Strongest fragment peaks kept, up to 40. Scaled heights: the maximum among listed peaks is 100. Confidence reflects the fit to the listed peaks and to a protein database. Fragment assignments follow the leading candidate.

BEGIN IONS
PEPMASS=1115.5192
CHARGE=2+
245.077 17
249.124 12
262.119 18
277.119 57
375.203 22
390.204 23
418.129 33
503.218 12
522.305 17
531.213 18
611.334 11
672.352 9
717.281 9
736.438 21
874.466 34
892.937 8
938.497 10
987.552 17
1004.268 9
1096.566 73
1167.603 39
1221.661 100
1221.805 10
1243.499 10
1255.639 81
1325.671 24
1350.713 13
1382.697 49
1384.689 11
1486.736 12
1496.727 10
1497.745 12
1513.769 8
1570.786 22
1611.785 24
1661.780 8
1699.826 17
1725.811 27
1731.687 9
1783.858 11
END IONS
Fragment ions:
874.47 y7
987.55 y8 +I
1221.66 y10 +PH
611.33 y10(2+)
1350.71 y11 +E
1513.77 y12 +Y
1570.79 y13 +G
1699.83 y14 +E
418.13 b3 +(+42.01)-MED
531.21 b4 +I
717.28 b6 +EG
1243.50 b10
503.22 a4
Putative IDs:
1. (+42.01)-MEDIEGYEPHITQELIDR (probable, 90%)
Chemical formula: C96H148N24O35S; Error: -0.9 ppm; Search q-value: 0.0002; Organism: Saccharomyces cerevisiae; Neutral mass: 2229.024 Da; Order not shown by the fragments: M1-D3, P9-H10, T12-R18

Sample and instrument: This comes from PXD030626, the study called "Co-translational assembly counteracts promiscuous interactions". Derived from Saccharomyces cerevisiae. The protease used was trypsin. The instrument was Orbitrap Fusion Lumos. Where isotope peaks gave a fragment's charge, it was converted to its singly charged m/z.